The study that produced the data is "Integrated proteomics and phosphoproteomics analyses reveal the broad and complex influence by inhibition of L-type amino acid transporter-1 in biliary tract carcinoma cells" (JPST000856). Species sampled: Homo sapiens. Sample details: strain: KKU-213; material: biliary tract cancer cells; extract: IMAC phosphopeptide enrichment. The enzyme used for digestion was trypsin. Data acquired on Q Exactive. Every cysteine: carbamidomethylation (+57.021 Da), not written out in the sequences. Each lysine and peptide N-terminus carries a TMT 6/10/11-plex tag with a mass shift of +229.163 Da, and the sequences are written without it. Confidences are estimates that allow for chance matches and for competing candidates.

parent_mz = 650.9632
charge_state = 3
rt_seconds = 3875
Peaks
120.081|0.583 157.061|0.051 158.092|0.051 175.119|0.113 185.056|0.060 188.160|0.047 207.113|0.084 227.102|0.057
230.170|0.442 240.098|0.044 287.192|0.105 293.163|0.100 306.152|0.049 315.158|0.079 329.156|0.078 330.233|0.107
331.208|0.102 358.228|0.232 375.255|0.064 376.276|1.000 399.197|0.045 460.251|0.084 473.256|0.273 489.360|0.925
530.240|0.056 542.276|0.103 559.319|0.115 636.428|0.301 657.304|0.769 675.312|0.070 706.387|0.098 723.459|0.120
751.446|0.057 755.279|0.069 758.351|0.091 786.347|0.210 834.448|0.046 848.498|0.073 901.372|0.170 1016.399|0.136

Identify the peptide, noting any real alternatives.
GADS[Phospho]DEDDNSFLK, near certain

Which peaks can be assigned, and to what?
120.081: imm. F; 230.170: intact tag; 287.192: b1; 330.233: a2; 358.228: b2; 376.276: y1; 473.256: b3; 489.360: y2; 542.276: b4-98; 636.428: y3; 657.304: b5-98; 723.459: y4; 755.279: b5; 786.347: b6-98; 901.372: b7-98; 1016.399: b8-98

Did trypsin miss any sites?
No.

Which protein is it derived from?
LIM domain and actin-binding protein 1 (LIMA1, Q9UHB6), residues 683 to 695.